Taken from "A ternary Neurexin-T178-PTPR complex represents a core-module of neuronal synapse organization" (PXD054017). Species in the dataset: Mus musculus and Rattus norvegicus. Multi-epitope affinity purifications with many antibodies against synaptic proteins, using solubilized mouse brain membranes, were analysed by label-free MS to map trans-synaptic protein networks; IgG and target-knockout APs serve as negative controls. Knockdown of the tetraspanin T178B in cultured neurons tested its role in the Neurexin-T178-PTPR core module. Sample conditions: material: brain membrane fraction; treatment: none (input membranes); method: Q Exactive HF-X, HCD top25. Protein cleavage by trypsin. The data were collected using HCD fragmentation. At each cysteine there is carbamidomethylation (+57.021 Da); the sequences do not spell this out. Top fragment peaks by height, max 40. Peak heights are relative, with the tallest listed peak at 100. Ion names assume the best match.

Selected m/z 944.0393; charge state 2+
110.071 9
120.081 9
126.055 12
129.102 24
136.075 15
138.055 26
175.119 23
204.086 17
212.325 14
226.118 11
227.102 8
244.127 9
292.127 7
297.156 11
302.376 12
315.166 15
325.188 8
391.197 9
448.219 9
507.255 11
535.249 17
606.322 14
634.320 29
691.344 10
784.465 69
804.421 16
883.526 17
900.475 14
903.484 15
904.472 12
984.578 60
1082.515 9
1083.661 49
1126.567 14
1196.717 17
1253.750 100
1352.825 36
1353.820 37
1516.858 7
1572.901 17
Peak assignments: {"y1 +R": 175.119, "y8": 784.465, "y9 +V": 883.526, "y10 +T": 984.578, "y11 +V": 1083.661, "y12 +L": 1196.717, "y13 +G": 1253.750, "y14 +V": 1352.825, "y16 +GY": 1572.901, "b2 +DK": 244.127, "b3 +A": 315.166, "b5 +GY": 535.249, "b6 +V": 634.320, "b7 +G": 691.344, "b8 +L": 804.421, "b9 +V": 903.484, "b2-H2O": 226.118, "b2-NH3": 227.102, "b3-H2O": 297.156, "a5": 507.255, "a6": 606.322, "int. AGY": 292.127, "int. AGYV": 391.197, "immonium Y": 136.075, "b9 iso1": 904.472, "y14 iso1": 1353.820}
Ranking: {"DKAGYVGLVTVPVATLAGR": "very high, 99%"}
Modifications: none
Molecular formula: C85H143N23O25
Precursor error: +0.8 ppm
Explained intensity: 77%
Measured neutral mass: 1886.064 Da
Residues whose order the peaks leave open: D1-K2, G4-Y5, P12-G18